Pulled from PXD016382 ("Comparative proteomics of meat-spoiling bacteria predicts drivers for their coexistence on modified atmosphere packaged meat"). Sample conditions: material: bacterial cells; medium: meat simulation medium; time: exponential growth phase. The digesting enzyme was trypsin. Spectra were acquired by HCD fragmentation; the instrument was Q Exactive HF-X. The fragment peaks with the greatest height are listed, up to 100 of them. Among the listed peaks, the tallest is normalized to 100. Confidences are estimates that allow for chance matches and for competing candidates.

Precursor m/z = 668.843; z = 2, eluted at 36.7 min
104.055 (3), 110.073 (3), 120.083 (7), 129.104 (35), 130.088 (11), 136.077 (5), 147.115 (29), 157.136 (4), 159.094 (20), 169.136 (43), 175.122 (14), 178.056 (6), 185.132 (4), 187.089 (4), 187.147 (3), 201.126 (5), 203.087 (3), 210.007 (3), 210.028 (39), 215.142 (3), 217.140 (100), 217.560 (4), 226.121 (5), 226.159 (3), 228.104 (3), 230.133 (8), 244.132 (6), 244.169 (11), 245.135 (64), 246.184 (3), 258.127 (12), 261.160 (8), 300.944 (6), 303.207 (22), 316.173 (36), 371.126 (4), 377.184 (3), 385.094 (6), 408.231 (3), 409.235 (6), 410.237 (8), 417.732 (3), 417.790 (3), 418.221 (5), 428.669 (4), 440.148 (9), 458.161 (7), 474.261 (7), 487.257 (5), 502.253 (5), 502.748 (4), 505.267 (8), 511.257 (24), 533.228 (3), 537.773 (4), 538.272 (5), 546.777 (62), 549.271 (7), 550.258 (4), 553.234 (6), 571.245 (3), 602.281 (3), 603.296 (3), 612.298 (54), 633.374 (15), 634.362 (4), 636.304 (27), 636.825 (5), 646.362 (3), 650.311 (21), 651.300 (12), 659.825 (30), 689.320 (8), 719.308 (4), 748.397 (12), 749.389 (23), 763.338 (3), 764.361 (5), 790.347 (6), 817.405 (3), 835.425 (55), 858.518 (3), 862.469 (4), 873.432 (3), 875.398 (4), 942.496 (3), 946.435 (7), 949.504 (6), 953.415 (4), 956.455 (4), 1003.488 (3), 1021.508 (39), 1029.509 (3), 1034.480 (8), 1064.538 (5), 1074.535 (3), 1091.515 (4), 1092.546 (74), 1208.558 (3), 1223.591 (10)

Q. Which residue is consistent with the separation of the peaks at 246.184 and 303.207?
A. Gap: 57.023 | Match: glycine (G) | Residue mass: 57.021

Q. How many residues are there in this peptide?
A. 12 residues.

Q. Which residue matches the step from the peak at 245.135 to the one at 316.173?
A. Measured gap 71.038 versus residue mass 71.037: a match to alanine (A).

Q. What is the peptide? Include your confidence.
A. IMAWSDKSDGVK [0.99]

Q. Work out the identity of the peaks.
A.
imm M: 104.055
y1-H2O: 129.104
y1-NH3: 130.088
y1: 147.115
imm W: 159.094
int. MA: 203.087
a2: 217.140
int. AW-CO: 230.133
int. DK: 244.132
b2: 245.135
y2: 246.184
int. AW: 258.127
y3: 303.207
b3: 316.173
y8²⁺: 418.221
a4: 474.261
y5-H2O: 487.257
b4: 502.253
y9-NH3²⁺: 502.748
y5: 505.267
y9²⁺: 511.257
y10-H2O²⁺: 537.773
y10-H2O²⁺ isotope: 538.272
y10²⁺: 546.777
y11-H2O²⁺: 603.296
y11²⁺: 612.298
y7: 748.397
y8: 835.425
y9-H2O: 1003.488
y9: 1021.508
b9: 1034.480
y10-H2O: 1074.535
y10: 1092.546
y11: 1223.591

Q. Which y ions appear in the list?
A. y1, y2, y3, y5, y7, y8, y9, y10 and y11.

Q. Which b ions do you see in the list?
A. b2, b3, b4 and b9.

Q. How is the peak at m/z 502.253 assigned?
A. Ion b4 is the peak at m/z 502.253: the first 4 residues (IMAW), charge 1+.